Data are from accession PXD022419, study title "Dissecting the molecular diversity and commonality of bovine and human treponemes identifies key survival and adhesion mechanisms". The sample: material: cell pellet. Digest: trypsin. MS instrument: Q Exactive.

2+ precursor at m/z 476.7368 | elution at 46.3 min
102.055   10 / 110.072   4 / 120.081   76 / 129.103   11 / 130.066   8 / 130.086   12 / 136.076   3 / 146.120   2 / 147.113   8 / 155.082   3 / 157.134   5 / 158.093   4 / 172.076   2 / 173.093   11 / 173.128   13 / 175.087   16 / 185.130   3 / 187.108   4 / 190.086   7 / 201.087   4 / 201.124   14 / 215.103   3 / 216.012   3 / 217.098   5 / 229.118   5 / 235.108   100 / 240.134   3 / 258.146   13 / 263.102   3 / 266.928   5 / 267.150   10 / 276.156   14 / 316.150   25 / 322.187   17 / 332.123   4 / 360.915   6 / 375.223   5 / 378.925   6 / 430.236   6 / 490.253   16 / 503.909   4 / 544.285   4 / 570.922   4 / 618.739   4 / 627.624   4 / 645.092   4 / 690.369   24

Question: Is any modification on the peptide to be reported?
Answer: No, nothing to report.

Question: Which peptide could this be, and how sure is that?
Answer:
1. DFSIDVEK [secure, 99%]

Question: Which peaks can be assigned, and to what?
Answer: 102.055: imm E | 120.081: imm F | 129.103: y1-H2O | 130.086: y1-NH3 | 147.113: y1 | 173.128: internal SI-CO | 187.108: internal DV-CO | 201.124: internal SI | 215.103: internal DV | 229.118: internal ID | 235.108: a2 | 258.146: y2-H2O | 263.102: b2 | 276.156: y2 | 316.150: internal SID | 332.123: b3-H2O | 375.223: y3 | 490.253: y4 | 690.369: y6

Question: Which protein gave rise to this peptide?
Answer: 4Fe-4S ferredoxin-type domain-containing protein (HMPREF9195_02062, A0AA87TFS3, Treponema medium), residues 401 to 408.

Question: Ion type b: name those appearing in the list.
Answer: b2.